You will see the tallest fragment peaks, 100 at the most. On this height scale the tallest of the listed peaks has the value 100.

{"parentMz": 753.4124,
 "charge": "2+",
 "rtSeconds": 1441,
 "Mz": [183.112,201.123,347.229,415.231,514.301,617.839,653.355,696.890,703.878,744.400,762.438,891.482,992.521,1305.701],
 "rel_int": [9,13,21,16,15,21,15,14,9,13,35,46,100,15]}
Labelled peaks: 347.229 (y_3 +TVK), 762.438 (y_8), 891.482 (y_9 +E), 992.521 (y_10 +T), 617.839 (y_11++ +K[GG]), 1305.701 (y_12 +A), 653.355 (y_12++), 703.878 (y_13++ +T), 201.123 (b_2 +VT), 514.301 (b_4 +AK[GG]), 744.400 (b_6 +TE), 183.112 (b_2-H2O), 415.231 (internal-TAK[GG])
What it could be: {"VTAK[GG]TEGGTTVTVK": 0.99}
Modified residues: a diglycine remnant of ubiquitin on K4
Chemical formula: C63H112N18O24
Precursor mass error: +0.4 ppm
Explained intensity: 96%
Bond coverage: 7 of 13
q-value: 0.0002
From protein: Myosin-1 (Myh1, Q5SX40)
Residues: 60-73
Protein's organism: Mus musculus
Measured neutral mass: 1504.810 Da
Stretches of unproven order: G7-V11, T12-K14

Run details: Sample species: Mus musculus. The study asks whether the muscle-specific E3 ubiquitin ligase MuRF1 is required for muscle wasting caused by pancreatic cancer. Wild-type and MuRF1 knockout mice received orthotopic KPC pancreatic tumor cells or saline (sham), and tibialis anterior muscles were collected over tumor progression. This dataset covers the ubiquitinome, measured on pooled muscle samples per group. Sample details: material: tibialis anterior muscle (pooled); extract: diGly (K-ε-GG) ubiquitin remnant peptide enrichment. Proteolysis: trypsin. Spectra were recorded on Orbitrap Fusion Lumos using HCD fragmentation.